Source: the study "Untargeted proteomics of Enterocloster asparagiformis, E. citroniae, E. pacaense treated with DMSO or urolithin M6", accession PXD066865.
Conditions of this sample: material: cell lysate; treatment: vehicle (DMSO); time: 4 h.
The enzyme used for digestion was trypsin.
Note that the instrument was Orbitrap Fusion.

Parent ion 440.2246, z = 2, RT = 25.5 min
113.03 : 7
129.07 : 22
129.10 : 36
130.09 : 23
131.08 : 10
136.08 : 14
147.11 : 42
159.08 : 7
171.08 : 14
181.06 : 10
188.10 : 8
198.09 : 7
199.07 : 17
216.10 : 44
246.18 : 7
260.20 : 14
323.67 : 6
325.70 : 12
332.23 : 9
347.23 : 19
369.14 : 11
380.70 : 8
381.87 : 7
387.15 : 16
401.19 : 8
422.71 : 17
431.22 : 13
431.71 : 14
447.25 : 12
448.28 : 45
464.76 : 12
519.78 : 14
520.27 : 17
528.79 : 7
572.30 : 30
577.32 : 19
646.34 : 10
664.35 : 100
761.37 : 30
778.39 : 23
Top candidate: TNSETSLK
Match confidence: very high
Mass error: +0.1 ppm; Matched intensity: 65%; Bonds covered: 7 of 7
Annotated peaks: 129.10 (y1-H2O); 130.09 (y1-NH3); 147.11 (y1); 188.10 (a2); 198.09 (b2-H2O); 199.07 (b2-NH3); 216.10 (b2); 260.20 (y2); 323.67 (y6-H2O²⁺); 347.23 (y3); 380.70 (y7-H2O²⁺); 431.22 (p-H2O²⁺); 431.71 (p-NH3²⁺); 448.28 (y4); 577.32 (y5); 646.34 (y6-H2O); 664.35 (y6); 761.37 (y7-NH3); 778.39 (y7)